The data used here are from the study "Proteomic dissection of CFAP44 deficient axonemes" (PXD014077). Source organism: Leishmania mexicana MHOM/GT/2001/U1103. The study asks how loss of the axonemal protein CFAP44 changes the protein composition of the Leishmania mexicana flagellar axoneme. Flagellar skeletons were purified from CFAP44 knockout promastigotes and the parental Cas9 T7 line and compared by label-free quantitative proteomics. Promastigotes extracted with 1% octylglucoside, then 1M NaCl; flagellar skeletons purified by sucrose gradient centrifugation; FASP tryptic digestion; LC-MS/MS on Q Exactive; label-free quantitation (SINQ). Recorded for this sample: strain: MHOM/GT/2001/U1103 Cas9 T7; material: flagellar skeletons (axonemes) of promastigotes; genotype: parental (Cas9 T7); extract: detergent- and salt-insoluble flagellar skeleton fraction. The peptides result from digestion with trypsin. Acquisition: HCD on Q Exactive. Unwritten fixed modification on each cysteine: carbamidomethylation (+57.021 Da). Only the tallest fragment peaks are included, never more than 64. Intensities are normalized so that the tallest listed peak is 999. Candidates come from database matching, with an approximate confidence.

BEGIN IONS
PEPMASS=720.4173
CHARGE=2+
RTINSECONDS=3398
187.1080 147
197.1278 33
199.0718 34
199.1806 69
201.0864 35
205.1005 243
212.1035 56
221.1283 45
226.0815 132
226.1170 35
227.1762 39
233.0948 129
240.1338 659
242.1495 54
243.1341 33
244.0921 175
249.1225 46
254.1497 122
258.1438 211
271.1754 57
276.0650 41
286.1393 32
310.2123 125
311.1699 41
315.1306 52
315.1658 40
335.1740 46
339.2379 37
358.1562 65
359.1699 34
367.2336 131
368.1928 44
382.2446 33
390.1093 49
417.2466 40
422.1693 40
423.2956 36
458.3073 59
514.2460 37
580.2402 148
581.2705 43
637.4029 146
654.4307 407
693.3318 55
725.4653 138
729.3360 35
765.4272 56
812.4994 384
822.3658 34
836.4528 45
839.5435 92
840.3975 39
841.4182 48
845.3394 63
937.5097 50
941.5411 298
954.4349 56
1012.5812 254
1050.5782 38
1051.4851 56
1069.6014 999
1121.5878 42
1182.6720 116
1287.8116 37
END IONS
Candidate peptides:
* GSLIGAESAPVGLIR, 99%
Mods: none
Explained intensity: 60%
Bonds covered: 8 of 14
Protein: Guanine nucleotide-binding protein subunit beta-like protein (LMXM_29_0100, E9B0D5)
Protein positions: 1191-1205
Protein's organism: Leishmania mexicana
Precursor neutral mass: 1438.820 Da
Residues the ladder does not order: G1-L3, P10-V11, G12-R15
Fragment matches: internal PV (197.1278), internal LI-CO (199.1806), internal AE (201.0864), internal LI (227.1762), b3-H2O (240.1338), internal IGA (242.1495), internal PVG (254.1497), b3 (258.1438), y2-NH3 (271.1754), internal PVGL (367.2336), y4 (458.3073), y6-NH3 (637.4029), y6 (654.4307), y7 (725.4653), y8 (812.4994), y9 (941.5411), y10 (1012.5812), y11 (1069.6014), y12 (1182.6720)